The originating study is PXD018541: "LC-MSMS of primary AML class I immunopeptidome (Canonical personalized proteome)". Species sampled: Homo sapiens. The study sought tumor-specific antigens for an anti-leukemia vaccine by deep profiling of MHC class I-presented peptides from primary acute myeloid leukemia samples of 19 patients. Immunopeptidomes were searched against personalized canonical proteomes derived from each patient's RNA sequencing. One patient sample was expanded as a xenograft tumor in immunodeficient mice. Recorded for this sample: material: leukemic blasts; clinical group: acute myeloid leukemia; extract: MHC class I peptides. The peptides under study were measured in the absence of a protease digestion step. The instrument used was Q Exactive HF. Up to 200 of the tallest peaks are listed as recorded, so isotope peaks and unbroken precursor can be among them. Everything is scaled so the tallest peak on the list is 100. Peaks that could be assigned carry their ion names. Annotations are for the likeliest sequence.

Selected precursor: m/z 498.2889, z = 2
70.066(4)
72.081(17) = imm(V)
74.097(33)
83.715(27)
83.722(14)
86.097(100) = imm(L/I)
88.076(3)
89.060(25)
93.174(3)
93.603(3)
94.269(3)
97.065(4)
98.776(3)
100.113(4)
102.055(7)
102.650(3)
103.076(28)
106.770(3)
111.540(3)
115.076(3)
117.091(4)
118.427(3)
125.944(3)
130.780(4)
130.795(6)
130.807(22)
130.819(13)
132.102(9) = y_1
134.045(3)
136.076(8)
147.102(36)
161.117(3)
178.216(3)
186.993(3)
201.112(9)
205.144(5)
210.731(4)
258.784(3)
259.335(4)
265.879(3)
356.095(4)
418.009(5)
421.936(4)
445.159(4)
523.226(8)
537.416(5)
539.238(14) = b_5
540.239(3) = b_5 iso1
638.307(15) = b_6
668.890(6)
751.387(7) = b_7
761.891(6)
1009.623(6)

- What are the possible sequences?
  * GHMNVVLIL (confidence 95%)

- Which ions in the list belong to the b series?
  b5, b6 and b7.

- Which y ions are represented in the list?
  y1.

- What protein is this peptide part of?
  DnaJ homolog subfamily C member 16 (DNAJC16, Q9Y2G8), residues 621 to 629.